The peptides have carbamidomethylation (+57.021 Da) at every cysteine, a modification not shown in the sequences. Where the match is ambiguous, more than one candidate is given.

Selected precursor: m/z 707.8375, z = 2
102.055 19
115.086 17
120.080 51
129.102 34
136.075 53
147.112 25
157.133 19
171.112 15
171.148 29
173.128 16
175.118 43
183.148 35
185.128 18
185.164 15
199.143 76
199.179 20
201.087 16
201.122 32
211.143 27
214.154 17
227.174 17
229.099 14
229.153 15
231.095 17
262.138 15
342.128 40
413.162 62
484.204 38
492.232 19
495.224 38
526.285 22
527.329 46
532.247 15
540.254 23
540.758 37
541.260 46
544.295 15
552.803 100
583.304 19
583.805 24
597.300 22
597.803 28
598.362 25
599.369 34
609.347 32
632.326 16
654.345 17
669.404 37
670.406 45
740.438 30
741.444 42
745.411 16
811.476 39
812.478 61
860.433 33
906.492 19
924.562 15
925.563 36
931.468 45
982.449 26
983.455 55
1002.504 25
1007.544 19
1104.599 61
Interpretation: (-17.03)-QTEAAADLEAAVDK, 99%
Elemental formula: C59H95N15O25 | Calculated monoisotopic mass: 1413.6624 Da | Precursor mass error: -1.3 ppm | Bond coverage: 8 of 13 | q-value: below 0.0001 | Residues the ladder does not order: Q1-E3, E9-V12
Peak assignments: y1 = 147.112, y2 = 262.138, y6 = 632.326, y7 = 745.411, y8 = 860.433, y9 = 931.468, y10 = 1002.504, b3 = 342.128, b4 = 413.162, b5 = 484.204, y1-H2O = 129.102, imm. E = 102.055

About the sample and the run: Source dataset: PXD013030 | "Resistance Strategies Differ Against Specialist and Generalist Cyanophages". Conditions of this sample: organism: Synechococcus; treatment: cyanophage infection. Peptides were generated by digestion with trypsin. Measured on Q Exactive (HCD).